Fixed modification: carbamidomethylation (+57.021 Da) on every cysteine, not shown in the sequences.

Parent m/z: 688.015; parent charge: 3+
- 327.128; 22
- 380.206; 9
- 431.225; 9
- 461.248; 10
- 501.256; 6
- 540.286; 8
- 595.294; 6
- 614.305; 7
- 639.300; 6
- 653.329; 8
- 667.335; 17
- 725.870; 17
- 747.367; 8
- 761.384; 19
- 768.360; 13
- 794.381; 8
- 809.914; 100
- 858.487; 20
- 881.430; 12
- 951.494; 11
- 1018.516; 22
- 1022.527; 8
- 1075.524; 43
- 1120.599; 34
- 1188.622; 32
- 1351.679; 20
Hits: {"EQSVPAVYLGHIDSFQGSK": "99%"}
PTMs: none | Theoretical neutral mass: 2061.0167 Da | Share of listed intensity explained: 68% | Cleavages seen: 10 of 18 | Measured neutral mass: 2061.023 Da
Fragment assignments: 809.914 (y(15)++) | 1075.524 (y(10)) | 1188.622 (y(11)) | 327.128 (b(3)-H2O) | 1018.516 (y(9)) | 1351.679 (y(12)) | 761.384 (y(14)++) | 725.870 (y(13)++) | 667.335 (y(12)-H2O++) | 768.360 (y(7)) | 881.430 (y(8)) | 653.329 (y(6))

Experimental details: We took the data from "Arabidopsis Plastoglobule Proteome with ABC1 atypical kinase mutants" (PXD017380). Source species: Arabidopsis thaliana. Experimental condition: strain: Col-0; time: 2.5 weeks growth; medium: soil, 16 hour photoperiod. The protease here was trypsin. Data were collected on Q Exactive.